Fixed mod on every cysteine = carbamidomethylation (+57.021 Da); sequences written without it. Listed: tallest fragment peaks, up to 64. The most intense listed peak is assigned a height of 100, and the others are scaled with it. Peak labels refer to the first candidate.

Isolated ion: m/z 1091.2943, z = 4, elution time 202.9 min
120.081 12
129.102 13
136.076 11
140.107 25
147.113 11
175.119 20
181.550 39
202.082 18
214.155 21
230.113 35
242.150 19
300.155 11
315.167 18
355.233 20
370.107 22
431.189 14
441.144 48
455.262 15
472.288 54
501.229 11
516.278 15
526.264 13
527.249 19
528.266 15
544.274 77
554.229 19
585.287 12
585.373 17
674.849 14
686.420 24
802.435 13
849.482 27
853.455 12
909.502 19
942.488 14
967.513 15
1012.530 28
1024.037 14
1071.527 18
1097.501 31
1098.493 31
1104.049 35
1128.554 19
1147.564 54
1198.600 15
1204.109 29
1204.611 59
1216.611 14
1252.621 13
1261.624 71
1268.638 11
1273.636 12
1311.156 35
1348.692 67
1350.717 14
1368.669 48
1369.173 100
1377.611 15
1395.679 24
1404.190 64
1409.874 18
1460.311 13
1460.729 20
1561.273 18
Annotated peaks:
mz,ion
175.119,y1
472.288,y4
585.373,y5
686.420,y6
849.482,y7
1348.692,y11
674.849,y11++
802.435,y13++
909.502,y15++
1024.037,y17++
1104.049,y18++
1147.564,y19++
1204.109,y20++
1261.624,y21++
1311.156,y22++
1368.669,y23++
1404.190,y24++
1460.729,y25++
1561.273,y27++
1273.636,y34+++
230.113,b2
431.189,b4
544.274,b5
942.488,b9
1071.527,b10
1128.554,b11
455.262,y4-NH3
1252.621,y21-H2O++
1395.679,y24-NH3++
526.264,b5-H2O
527.249,b5-NH3
516.278,a5
202.082,internal SN
300.155,internal LEG
315.167,internal SNL
528.266,internal PTSLE
585.287,internal PTSLEG
136.076,imm Y
1204.611,y20++ 13C
1369.173,y23++ 13C
Best match: TQSNLPTSLEGLSNLADVDLSCNDLTRVPECLYTLPSLR
Confidence: 99%
PTMs: only the fixed ones
Chemical formula: C185H305N51O66S2
Theoretical neutral mass: 4361.1519 Da
Intensity explained: 71%
Bonds covered: 24 of 38
Species: Homo sapiens
Order not shown by the fragments: T1-Q2, S3-N4, P6-L9, S13-N14, N23-D24, L25-T26, R27-V28, P29-L32, P36-L38

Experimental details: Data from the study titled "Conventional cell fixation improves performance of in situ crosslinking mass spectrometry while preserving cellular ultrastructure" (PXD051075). The study covers Escherichia coli and Homo sapiens. Conditions of this sample: strain: A549; material: cells; treatment: no fixation; dose: 1 mM labeling reagent; time: 30 min labeling; medium: Ham's F-12K with 10% FBS. The digest was prepared with trypsin. Acquisition: HCD on Orbitrap Eclipse.